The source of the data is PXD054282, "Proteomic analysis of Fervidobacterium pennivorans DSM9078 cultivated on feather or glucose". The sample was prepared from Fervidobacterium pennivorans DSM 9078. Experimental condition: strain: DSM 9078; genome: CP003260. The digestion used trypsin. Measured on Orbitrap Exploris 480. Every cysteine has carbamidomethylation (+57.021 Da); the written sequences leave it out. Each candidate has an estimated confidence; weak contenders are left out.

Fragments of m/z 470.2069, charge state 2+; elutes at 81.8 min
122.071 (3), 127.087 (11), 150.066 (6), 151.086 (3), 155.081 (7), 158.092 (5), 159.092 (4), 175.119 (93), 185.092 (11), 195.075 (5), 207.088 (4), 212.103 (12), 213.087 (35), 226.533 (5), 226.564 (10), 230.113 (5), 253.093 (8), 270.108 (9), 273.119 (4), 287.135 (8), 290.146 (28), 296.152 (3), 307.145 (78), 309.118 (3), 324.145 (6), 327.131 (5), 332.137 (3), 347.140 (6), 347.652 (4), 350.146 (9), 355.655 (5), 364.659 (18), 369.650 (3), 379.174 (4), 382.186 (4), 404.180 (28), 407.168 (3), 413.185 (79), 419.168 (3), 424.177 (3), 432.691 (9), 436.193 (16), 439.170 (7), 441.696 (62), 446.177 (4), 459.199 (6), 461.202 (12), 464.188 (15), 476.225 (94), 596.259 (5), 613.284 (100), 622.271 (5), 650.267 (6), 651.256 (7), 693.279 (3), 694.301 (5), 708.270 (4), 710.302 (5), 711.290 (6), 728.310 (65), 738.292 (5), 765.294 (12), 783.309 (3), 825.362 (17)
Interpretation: GGPDHWDR [confident]
Calculated mass: 938.3995 Da
Intensity explained: 91%
Bonds covered: 7 of 7
Specificity: one end was not made by the enzyme
Matched peaks:
| m/z | ion |
|---|---|
| 175.119 | y1 |
| 290.146 | y2 |
| 476.225 | y3 |
| 613.284 | y4 |
| 307.145 | y4 2+ |
| 728.310 | y5 |
| 364.659 | y5 2+ |
| 825.362 | y6 |
| 413.185 | y6 2+ |
| 441.696 | y7 2+ |
| 212.103 | b3 |
| 327.131 | b4 |
| 464.188 | b5 |
| 650.267 | b6 |
| 765.294 | b7 |
| 158.092 | y1-NH3 |
| 273.119 | y2-NH3 |
| 459.199 | y3-NH3 |
| 596.259 | y4-NH3 |
| 710.302 | y5-H2O |
| 711.290 | y5-NH3 |
| 355.655 | y5-H2O 2+ |
| 404.180 | y6-H2O 2+ |
| 432.691 | y7-H2O 2+ |
| 309.118 | b4-H2O |
| 446.177 | b5-H2O |
| 436.193 | a5 |
| 622.271 | a6 |
| 461.202 | prec-H2O 2+ |
| 127.087 | internal GP-CO |
| 155.081 | internal GP |
| 185.092 | internal PD-CO |
| 213.087 | internal PD |
| 253.093 | internal DH |
| 270.108 | internal GPD |
| 296.152 | internal HW-CO |
| 324.145 | internal HW |
| 350.146 | internal PDH |
| 407.168 | internal GPDH |
| 439.170 | internal DHW |
| 651.256 | internal PDHWD |
| 159.092 | imm W |